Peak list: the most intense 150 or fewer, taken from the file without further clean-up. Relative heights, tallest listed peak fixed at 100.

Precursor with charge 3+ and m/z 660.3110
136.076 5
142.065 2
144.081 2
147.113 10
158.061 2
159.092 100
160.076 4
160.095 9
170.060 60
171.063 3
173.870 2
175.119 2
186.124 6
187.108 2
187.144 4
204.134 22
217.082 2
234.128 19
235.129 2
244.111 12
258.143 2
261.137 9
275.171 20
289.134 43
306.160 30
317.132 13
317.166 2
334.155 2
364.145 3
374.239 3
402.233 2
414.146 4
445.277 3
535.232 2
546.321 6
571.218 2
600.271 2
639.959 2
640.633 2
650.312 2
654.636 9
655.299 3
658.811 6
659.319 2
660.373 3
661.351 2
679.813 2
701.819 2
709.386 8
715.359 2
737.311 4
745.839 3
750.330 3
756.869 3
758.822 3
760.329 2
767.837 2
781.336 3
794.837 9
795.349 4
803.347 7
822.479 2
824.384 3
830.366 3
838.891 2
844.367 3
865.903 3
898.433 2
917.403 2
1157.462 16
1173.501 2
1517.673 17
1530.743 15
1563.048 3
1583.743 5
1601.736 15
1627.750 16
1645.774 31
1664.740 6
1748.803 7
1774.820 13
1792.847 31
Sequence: WFDTIVNQDIYTAVAGK and a calcium ion in place of two protons (+37.947 Da), position not fixed by the fragments
Certainty: good, 90%
Source protein: Elongation factor 1-gamma (BJF96_g5925, A0A2J8CL00); Observed mass: 1977.911 Da
Fragment matches: 159.092 -> imm(W) | 1792.847 -> y16 | 1645.774 -> y15 | 306.160 -> a2 | 204.134 -> y2 | 275.171 -> y3 | 1157.462 -> b9 | 1627.750 -> y15-H2O | 1530.743 -> y14 | 1774.820 -> y16-H2O | 147.113 -> y1 | 654.636 -> p-NH3+++ | 160.095 -> imm(W) 13C | 709.386 -> y7 | 546.321 -> y6 | 186.124 -> y2-H2O | 136.076 -> imm(Y) | 374.239 -> y4 | 756.869 -> y14-H2O++ | 445.277 -> y5 | 187.108 -> y2-NH3 | 217.082 -> internal-DT | 822.479 -> y8 | 715.359 -> y13++ | 334.155 -> b2 | 258.143 -> y3-NH3 | 600.271 -> y11-H2O++

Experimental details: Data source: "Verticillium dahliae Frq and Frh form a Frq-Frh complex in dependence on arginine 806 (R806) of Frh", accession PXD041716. Taxonomy: Verticillium dahliae JR2. Conditions of this sample: strain: JR2; material: mycelium; medium: simulated xylem medium; time: 2 days; extract: GFP pull-down eluate. Cleaved with trypsin. The data come from Q Exactive HF. Note that fragments of known charge are reported as if singly charged.